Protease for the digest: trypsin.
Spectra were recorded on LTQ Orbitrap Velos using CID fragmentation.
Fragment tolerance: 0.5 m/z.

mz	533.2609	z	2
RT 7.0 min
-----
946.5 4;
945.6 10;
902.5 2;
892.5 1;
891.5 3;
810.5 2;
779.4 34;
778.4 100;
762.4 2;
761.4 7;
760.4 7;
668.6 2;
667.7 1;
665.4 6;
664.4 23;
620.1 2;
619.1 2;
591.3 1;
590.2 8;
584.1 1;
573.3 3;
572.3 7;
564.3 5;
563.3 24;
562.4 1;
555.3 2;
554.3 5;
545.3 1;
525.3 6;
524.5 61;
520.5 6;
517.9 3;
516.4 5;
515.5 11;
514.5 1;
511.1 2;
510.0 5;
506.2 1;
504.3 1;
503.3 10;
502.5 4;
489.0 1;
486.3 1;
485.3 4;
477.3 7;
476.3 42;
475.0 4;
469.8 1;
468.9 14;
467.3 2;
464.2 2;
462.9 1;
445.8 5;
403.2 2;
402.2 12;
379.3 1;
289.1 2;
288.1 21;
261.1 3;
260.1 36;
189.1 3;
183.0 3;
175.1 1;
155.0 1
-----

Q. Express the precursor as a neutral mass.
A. Using (m/z − 1.00728) × 2, the mass is 1064.507 Da.

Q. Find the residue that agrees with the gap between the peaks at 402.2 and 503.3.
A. Difference 101.1, in line with threonine (T) (residue mass 101.0).

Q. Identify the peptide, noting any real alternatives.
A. C[Propionamide]INTSPGFR
Reliability: 85%
Other possibilities: anything else, probability 15%

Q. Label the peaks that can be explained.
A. 175.1: y1, 260.1: a2, 288.1: b2, 379.3: y3, 402.2: b3, 403.2: b3 iso1, 476.3: y4, 477.3: y4 iso1, 485.3: b4-H2O, 503.3: b4, 504.3: b4 iso1, 524.5: prec-H2O++, 563.3: y5, 564.3: y5 iso1, 572.3: b5-H2O, 590.2: b5, 591.3: b5 iso1, 664.4: y6, 665.4: y6 iso1, 760.4: y7-H2O, 761.4: y7-NH3, 762.4: y7-NH3 iso1, 778.4: y7, 779.4: y7 iso1

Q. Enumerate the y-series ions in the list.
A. y1, y3, y4, y5, y6 and y7.

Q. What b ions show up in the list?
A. b2, b3, b4 and b5.

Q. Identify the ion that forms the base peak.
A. The ion observed at m/z 778.4 is y7. It represents the last 7 residues (NTSPGFR), charge 1+.

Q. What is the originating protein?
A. Cartilage oligomeric matrix protein (COMP, P49747), residues 142 to 150.